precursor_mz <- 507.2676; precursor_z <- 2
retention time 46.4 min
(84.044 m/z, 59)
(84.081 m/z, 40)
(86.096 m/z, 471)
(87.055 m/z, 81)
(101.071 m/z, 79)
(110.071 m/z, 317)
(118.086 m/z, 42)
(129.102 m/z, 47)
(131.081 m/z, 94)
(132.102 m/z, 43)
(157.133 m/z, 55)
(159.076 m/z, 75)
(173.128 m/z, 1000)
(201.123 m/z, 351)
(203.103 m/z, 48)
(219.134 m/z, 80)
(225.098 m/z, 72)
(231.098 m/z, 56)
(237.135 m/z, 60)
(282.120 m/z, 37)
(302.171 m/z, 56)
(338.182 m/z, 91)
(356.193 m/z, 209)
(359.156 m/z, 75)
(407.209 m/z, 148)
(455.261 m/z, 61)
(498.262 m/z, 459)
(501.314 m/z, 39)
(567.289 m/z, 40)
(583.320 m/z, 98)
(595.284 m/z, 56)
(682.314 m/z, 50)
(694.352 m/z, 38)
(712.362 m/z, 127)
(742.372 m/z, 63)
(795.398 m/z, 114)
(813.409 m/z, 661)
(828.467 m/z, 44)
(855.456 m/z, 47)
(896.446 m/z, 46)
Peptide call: SLTEQVHSL (confidence 0.99)
Formula: C43H72N12O16
Monoisotopic mass: 1012.5189 Da
Error: +1.7 ppm
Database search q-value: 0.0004
Precursor neutral mass: 1012.521 Da
Residues whose order the peaks leave open: S1-L2
Labelled peaks: 84.044 is immonium E-H2O | 86.096 is immonium L/I | 101.071 is immonium Q | 110.071 is immonium H | 132.102 is y1 | 173.128 is a2 | 201.123 is b2 | 203.103 is int. TE-CO | 219.134 is y2 | 225.098 is int. HS | 231.098 is int. TE | 237.135 is int. VH | 302.171 is b3 | 338.182 is y3-H2O | 356.193 is y3 | 359.156 is int. TEQ | 407.209 is y7(2+) | 455.261 is y4 | 498.262 is parent-H2O(2+) | 583.320 is y5 | 694.352 is y6-H2O | 712.362 is y6 | 795.398 is b7 | 813.409 is y7

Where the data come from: The sample was taken from Homo sapiens. Sample details: run type: fraction series; strain: SK-N-MC expressing HLA-A*02:01; material: cells; health: Ewing sarcoma; treatment: interferon gamma; dose: 100 IU/mL; time: 24 h; extract: HLA class I peptides (bb7.2 immunoprecipitation); fraction: 7. Enzyme: none (no digestion step). Mass spectrometer: Orbitrap Fusion. Fragmentation method: HCD.